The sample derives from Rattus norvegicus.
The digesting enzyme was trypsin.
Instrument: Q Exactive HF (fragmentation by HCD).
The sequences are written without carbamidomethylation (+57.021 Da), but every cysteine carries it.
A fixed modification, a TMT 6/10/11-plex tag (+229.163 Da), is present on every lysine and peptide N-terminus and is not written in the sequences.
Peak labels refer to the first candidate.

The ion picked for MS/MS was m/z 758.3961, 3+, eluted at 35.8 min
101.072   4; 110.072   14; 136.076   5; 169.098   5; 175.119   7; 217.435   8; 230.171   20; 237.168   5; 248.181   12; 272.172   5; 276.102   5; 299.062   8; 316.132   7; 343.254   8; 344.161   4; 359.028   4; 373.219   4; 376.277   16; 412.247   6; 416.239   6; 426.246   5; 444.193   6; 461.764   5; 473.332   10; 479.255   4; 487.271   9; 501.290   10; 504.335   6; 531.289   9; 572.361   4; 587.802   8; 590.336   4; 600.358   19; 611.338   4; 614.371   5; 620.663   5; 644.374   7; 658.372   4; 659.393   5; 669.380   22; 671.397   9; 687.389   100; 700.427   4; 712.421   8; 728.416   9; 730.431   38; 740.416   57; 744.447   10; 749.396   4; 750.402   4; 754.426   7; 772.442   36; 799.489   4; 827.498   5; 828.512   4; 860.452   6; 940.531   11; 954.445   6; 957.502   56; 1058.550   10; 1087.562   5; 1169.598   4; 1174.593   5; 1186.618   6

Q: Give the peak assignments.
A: {"y(9)": 957.50, "b(6)": 772.44, "whole tag": 230.17, "b(8)": 940.53, "y(10)": 1058.55, "b(3)": 501.29, "a(6)": 744.45, "b(5)": 671.40, "y(5)": 531.29, "internal PAM[Oxidation]": 316.13, "y(1)": 175.12, "b(6)-H2O": 754.43, "y(6)": 644.37, "y(8)": 860.45, "internal PAM[Oxidation]Q": 444.19, "y(11)": 1186.62, "y(4)-H2O": 426.25, "b(9)": 1087.56, "b(4)": 614.37, "y(2)": 272.17, "y(9)++": 479.26, "y(3)": 373.22, "immonium Q": 101.07}

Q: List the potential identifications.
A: VGDLGTPAM[Oxidation]QTPSEISATPR
Confidence: very high

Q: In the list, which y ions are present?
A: y1, y2, y3, y5, y6, y8, y9, y10 and y11.

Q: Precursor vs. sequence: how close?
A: The deviation from the calculated m/z of 758.3930 is +4.1 ppm.

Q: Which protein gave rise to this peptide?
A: Nucleolar protein 1 (Nop2, D4ACW1), residues 688 to 707.

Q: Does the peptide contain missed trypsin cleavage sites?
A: No missed sites.